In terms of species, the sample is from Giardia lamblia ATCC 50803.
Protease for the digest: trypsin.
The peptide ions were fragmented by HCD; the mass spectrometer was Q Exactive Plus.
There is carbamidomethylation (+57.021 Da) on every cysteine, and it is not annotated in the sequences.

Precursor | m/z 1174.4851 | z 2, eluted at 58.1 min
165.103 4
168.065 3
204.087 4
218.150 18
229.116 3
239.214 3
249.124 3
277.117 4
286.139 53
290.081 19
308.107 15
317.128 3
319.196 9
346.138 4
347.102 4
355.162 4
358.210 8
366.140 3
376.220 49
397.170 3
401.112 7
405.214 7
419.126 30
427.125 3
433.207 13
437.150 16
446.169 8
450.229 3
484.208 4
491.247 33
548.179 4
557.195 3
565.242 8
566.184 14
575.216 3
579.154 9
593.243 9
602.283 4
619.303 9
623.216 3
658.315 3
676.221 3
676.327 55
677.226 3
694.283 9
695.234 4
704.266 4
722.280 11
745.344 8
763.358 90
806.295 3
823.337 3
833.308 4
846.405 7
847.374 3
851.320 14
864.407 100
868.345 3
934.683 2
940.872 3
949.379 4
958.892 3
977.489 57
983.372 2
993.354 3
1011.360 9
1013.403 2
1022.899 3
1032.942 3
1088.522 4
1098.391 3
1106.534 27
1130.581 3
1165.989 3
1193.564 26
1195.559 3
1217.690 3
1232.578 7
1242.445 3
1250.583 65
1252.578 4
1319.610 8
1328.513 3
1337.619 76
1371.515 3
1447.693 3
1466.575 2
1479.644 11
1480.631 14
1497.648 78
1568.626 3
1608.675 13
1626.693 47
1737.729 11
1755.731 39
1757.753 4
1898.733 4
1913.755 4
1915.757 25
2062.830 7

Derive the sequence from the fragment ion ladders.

The precursor's neutral mass is 2346.956 Da, given m/z 1174.4851 and charge 2+.

Stepping through the y ions from the C-terminus, beginning from water plus a proton (19.018):
y2 218.150: +199.132 = a gap, perhaps A + K
y3 319.196: +101.046 = T
y4 376.220: +57.024 = G
y5 491.247: +115.027 = D
y6 619.303: +128.056 = Q
y7 676.327: +57.024 = G
y8 763.358: +87.031 = S
y9 864.407: +101.049 = T
y10 977.489: +113.082 = L/I
y11 1106.534: +129.045 = E
y12 1193.564: +87.030 = S
y13 1250.583: +57.019 = G
y14 1337.619: +87.036 = S
y15 1497.648: +160.029 = C(+57.02)
y16 1626.693: +129.045 = E
y17 1755.731: +129.038 = E
y18 1915.757: +160.026 = C(+57.02)
y19 2062.830: +147.073 = F
Subtracting the last y ion from MH+: 285.13 = a gap, perhaps E + R, or V + W

b-ion ladder, read starting at the N-terminus, from a single proton (1.007):
b? 286.139: +285.132 = a gap, perhaps E + R, or V + W
b? 433.207: +147.068 = F
b? 593.243: +160.036 = C(+57.02)
b? 722.280: +129.037 = E
b? 851.320: +129.040 = E
b? 1011.360: +160.040 = C(+57.02)
b? 1098.391: +87.031 = S
b? 1242.445: +144.054 = a gap, perhaps G + S

So far the sequence reads [gap 285.132]FCEECSGSELTSGQDGT[gap 199.132], with masses in place of the unread parts. L = Leu or Ile.

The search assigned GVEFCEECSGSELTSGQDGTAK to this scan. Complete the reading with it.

- GVE: calculated 285.132, observed 285.132
- AK: calculated 199.132, observed 199.132
Total: 2346.958 Da calculated, 2346.956 Da from the precursor.

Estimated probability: 0.99
Interpreted peaks: 218.150 (y_2), 229.116 (internal VE), 249.124 (internal EF-CO), 277.117 (internal EF), 286.139 (b_3), 290.081 (internal CE), 308.107 (internal FC), 319.196 (y_3), 358.210 (y_4-H2O), 376.220 (y_4), 401.112 (internal CEE-H2O), 405.214 (a_4), 419.126 (internal CEE), 433.207 (b_4), 437.150 (internal EFC), 491.247 (y_5), 565.242 (a_5), 579.154 (internal CEEC), 593.243 (b_5), 602.283 (y_6-NH3), 619.303 (y_6), 658.315 (y_7-H2O), 676.327 (y_7), 694.283 (a_6), 704.266 (b_6-H2O), 722.280 (b_6), 745.344 (y_8-H2O), 763.358 (y_8), 833.308 (b_7-H2O), 846.405 (y_9-H2O), 847.374 (y_9-NH3), 851.320 (b_7), 864.407 (y_9), 949.379 (y_18-H2O++), 977.489 (y_10), 993.354 (b_8-H2O), 1011.360 (b_8), 1088.522 (y_11-H2O), 1098.391 (b_9), 1106.534 (y_11), 1193.564 (y_12), 1232.578 (y_13-H2O), 1242.445 (b_11), 1250.583 (y_13), 1319.610 (y_14-H2O), 1337.619 (y_14), 1466.575 (b_13-H2O), 1479.644 (y_15-H2O), 1480.631 (y_15-NH3), 1497.648 (y_15), 1608.675 (y_16-H2O), 1626.693 (y_16), 1737.729 (y_17-H2O), 1755.731 (y_17), 1898.733 (y_18-NH3), 1915.757 (y_18), 2062.830 (y_19)